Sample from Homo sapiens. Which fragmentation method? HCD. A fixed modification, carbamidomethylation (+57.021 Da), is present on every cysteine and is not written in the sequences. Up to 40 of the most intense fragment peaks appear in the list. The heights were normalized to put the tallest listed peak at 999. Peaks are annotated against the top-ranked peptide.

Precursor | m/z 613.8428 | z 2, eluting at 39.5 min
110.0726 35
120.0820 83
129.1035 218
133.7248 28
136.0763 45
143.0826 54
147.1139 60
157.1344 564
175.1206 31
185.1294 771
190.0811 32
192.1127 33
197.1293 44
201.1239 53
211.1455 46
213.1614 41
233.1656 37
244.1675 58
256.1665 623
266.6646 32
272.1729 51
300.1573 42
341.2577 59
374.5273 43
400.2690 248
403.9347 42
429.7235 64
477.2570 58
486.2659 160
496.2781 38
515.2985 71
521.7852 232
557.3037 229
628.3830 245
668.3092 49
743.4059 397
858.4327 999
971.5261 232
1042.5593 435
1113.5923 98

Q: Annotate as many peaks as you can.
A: y1+ at 147.1139, y2+ at 244.1675, y3+ at 400.2690, y4+ at 515.2985, y5+ at 628.3830, y6+ at 743.4059, y7+ at 858.4327, y7++ at 429.7235, y8+ at 971.5261, y8++ at 486.2659, y9+ at 1042.5593, y9++ at 521.7852, y10+ at 1113.5923, y10++ at 557.3037, b2+ at 185.1294, b3+ at 256.1665, y1-H2O+ at 129.1035, y8-H2O++ at 477.2570, a2+ at 157.1344, int AA at 143.0826, int AID at 300.1573

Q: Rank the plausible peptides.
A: LAAIDDIDRPK (confidence 99%)

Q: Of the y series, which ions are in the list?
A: y1, y2, y3, y4, y5, y6, y7, y8, y9 and y10.